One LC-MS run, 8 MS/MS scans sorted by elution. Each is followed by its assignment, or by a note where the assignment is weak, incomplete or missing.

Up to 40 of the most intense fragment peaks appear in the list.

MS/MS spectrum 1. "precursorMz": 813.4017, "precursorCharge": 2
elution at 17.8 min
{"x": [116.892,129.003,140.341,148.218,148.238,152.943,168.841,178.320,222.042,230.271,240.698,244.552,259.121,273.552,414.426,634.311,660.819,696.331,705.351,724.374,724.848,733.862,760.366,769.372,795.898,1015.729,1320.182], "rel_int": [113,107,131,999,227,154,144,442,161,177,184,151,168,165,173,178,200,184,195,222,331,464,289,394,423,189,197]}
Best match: unassigned

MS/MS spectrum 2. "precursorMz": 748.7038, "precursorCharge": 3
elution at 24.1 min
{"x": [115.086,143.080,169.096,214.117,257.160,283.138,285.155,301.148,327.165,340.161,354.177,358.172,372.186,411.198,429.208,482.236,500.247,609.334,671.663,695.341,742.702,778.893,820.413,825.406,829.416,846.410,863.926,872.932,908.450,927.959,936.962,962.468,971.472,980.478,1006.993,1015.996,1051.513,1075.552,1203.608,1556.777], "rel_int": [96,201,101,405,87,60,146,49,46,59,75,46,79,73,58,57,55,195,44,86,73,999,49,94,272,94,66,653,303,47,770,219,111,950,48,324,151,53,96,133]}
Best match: none found

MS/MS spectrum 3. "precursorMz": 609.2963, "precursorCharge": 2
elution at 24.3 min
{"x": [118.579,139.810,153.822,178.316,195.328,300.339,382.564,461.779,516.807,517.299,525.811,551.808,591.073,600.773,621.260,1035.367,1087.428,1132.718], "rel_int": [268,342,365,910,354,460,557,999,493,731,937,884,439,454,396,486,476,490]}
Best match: not identified

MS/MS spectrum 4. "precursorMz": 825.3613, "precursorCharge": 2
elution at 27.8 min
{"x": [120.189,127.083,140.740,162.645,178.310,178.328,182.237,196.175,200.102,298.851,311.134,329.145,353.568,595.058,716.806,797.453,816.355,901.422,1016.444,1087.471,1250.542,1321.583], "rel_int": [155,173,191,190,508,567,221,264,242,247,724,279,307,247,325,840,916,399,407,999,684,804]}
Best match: unknown

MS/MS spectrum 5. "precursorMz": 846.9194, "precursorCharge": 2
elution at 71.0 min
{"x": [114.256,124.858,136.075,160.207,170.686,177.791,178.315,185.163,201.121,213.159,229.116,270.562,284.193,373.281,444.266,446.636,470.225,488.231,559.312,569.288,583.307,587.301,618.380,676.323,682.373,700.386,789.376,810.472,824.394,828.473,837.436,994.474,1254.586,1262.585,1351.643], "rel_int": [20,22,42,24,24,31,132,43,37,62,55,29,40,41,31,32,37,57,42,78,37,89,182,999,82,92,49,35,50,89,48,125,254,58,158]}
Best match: LDLPPYPDYETLEK
Estimated confidence: 80%
Other possibilities: none found
Assigned peaks: 676.32 = y11^2; 1254.59 = y10; 1351.64 = y11; 994.47 = y8; 229.12 = b2; 136.08 = imm Y; 201.12 = a2

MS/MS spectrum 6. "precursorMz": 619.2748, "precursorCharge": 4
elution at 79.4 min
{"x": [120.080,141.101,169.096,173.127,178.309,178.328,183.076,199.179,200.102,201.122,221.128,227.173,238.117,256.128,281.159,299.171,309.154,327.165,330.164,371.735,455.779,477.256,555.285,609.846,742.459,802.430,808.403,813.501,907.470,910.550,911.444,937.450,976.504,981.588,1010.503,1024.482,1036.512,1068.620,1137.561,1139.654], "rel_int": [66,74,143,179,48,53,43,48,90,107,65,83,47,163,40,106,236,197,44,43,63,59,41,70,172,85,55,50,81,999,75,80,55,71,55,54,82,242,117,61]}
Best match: no peptide assigned

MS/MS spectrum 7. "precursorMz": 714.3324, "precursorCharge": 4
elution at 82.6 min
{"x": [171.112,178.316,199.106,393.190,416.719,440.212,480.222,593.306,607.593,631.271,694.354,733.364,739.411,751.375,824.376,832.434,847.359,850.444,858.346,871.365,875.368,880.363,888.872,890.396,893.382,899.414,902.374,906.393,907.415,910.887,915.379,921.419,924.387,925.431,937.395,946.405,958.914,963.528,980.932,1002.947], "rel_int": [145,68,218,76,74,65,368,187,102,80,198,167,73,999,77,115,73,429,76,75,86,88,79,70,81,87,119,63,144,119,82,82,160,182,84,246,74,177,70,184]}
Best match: unassigned

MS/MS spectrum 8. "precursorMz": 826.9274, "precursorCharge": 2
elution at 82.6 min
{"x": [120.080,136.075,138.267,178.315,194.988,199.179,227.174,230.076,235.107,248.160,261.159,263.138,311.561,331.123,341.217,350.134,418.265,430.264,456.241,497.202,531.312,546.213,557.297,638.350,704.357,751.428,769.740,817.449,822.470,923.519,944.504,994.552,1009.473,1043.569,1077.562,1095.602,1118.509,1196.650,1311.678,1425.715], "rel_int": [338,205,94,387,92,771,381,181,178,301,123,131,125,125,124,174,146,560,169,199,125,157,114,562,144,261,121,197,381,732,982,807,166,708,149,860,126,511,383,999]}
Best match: FSFDIVGNELTPSVK
Estimated confidence: 95%
Other possibilities: none found
Assigned peaks: 944.50 = y9; 1043.57 = y10; 430.26 = y4; 120.08 = imm F; 497.20 = b4; 235.11 = b2; 350.13 = internal SFD; 531.31 = y5

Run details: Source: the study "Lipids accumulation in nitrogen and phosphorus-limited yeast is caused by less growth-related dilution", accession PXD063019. The study covers Yarrowia lipolytica and Rhodotorula toruloides. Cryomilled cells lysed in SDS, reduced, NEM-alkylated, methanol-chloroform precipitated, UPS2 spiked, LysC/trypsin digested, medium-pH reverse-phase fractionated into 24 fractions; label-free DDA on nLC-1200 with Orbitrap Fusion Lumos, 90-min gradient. Sample details: strain: IFO0880; material: cells; method: label-free data-dependent acquisition, Orbitrap Fusion Lumos. For digestion, trypsin was used. Fragmentation by HCD.